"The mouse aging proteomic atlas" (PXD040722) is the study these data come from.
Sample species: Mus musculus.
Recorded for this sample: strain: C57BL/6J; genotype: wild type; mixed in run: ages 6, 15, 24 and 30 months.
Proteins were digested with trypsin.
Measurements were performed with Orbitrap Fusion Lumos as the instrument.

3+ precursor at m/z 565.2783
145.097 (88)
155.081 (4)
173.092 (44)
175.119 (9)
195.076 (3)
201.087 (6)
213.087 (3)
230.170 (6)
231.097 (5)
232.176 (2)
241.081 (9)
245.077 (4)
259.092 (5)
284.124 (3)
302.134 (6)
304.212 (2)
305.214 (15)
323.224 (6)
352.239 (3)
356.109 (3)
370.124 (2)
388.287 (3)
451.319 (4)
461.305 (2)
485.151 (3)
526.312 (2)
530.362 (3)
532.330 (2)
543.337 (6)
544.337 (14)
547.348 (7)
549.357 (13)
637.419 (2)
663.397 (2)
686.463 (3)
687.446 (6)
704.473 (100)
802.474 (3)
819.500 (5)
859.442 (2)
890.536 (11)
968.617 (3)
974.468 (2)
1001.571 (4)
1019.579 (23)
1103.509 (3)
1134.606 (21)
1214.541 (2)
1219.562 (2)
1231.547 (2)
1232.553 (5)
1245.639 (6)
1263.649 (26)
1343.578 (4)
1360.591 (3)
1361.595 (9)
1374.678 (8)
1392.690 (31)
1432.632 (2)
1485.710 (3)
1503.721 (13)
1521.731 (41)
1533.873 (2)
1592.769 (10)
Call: TAEEEDEADPK[TMTpro]R
Conf.: very high
Modified residues: a TMTpro tag on K11
Chemical formula: C63[13C]7H113N17[15N]2O29
Calculated mass: 1692.8127 Da
Intensity explained: 80%
Bond coverage: 11 of 11
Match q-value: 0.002
Source protein: Parathymosin (Ptms, Q9D0J8)
Residues: 81-92
Species: Mus musculus
Measured neutral mass: 1692.813 Da
Order not fixed by the main ion series: none
Peak assignments: {"145.097": "a2", "155.081": "b2-H2O", "173.092": "b2", "175.119": "y1", "201.087": "int(AE)", "213.087": "int(DP)", "231.097": "int(EE-CO)", "241.081": "int(EE-H2O)", "245.077": "int(ED)", "259.092": "int(EE)", "284.124": "b3-H2O", "302.134": "b3", "304.212": "y2++", "305.214": "cleaved tag", "530.362": "int(PK[TMTpro])", "686.463": "y3-H2O", "687.446": "y3-NH3", "704.473": "y3", "802.474": "y4-NH3", "819.500": "y4", "890.536": "y5", "1001.571": "y6-H2O", "1019.579": "y6", "1134.606": "y7", "1245.639": "y8-H2O", "1263.649": "y8", "1374.678": "y9-H2O", "1392.690": "y9", "1503.721": "y10-H2O", "1521.731": "y10", "1592.769": "y11"}